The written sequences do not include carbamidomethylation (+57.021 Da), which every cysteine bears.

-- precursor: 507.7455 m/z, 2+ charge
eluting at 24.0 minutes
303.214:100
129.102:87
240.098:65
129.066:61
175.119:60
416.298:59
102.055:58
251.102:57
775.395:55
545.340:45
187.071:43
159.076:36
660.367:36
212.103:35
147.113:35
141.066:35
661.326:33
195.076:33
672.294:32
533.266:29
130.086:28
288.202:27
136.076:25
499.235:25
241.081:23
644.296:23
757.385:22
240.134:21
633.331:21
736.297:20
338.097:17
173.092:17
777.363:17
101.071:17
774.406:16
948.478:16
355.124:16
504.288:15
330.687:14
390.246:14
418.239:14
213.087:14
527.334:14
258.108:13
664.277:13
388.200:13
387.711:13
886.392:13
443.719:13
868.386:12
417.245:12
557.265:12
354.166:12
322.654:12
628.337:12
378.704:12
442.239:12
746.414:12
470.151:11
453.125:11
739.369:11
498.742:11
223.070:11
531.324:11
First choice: (pyro)-QELQDDKR (99%)
Mods: cyclisation to pyroglutamate on the N-terminus; Formula: C41H67N13O17; Monoisotopic mass: 1013.4778 Da; Intensity explained: 31%; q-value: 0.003; Protein: Nucleoprotein TPR (TPR, P12270); Residues: 1016-1023; Protein's organism: Homo sapiens; Neutral mass: 1013.476 Da; Residues whose order the peaks leave open: Q1-E2
Labelled peaks: 101.07 imm Q; 102.06 imm E; 175.12 y1; 213.09 a2; 223.07 b2-H2O; 241.08 b2; 303.21 y2; 322.65 y5-NH3^2; 354.17 b3; 378.70 y6-H2O^2; 387.71 y6^2; 418.24 y3; 443.72 y7-NH3^2; 498.74 prec-H2O^2; 499.24 prec-NH3^2; 533.27 y4; 644.30 y5-NH3; 661.33 y5; 757.39 y6-NH3; 774.41 y6
Apparently also in the isolation window: ADAEGESDLENSRK, charge 3, m/z 507.57; its peaks: 147.11 y1; 187.07 b2; 258.11 b3; 390.25 y3; 504.29 y4; 633.33 y5; 746.41 y6; 948.48 y8

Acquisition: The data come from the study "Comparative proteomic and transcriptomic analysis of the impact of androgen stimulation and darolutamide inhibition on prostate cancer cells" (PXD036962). The analysed material came from Homo sapiens. Conditions of this sample: strain: VCaP; material: prostate cancer cell line. Proteins were proteolysed with trypsin. Spectra were acquired by HCD fragmentation; the instrument was Q Exactive Plus.